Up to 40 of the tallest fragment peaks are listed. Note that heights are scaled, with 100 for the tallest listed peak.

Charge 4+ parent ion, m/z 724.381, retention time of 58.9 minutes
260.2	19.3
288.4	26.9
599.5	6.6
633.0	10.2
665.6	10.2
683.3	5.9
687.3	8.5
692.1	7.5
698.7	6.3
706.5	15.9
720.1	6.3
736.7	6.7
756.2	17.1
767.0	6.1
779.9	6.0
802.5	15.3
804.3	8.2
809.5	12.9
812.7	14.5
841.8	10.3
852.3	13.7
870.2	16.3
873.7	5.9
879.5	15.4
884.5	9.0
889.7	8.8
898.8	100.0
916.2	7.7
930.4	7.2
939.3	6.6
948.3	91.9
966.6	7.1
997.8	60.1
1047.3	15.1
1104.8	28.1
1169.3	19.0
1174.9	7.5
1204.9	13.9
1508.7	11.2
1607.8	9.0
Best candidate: MQLNAEDVVVGDLVEVKGGDRVPADLR (0.99)
Modified residues: none
Share of listed intensity explained: 79%
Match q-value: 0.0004
Organism: Pogona vitticeps
Marked peaks: y2 288.4, y13++ 706.5, y14++ 756.2, y15++ 812.7, y17++ 898.8, y17+++ 599.5, y18++ 948.3, y19++ 997.8, y19+++ 665.6, y20++ 1047.3, y20+++ 698.7, y22++ 1169.3, y22+++ 779.9, y23++ 1204.9, y24+++ 841.8, y25+++ 879.5, b2 260.2, b6 687.3, b7 802.5, y7-NH3 809.5, y17-H2O++ 889.7, y18-H2O++ 939.3, b8-NH3 884.5, y16++ or b25+++ 870.2, precursor-H2O++++ 720.1

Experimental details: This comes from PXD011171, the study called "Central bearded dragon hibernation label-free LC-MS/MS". The sample analysed here came from Pogona vitticeps. Protease: trypsin. These spectra were measured on Orbitrap Fusion Lumos. Low-resolution MS/MS; allow 0.5 m/z on fragment masses.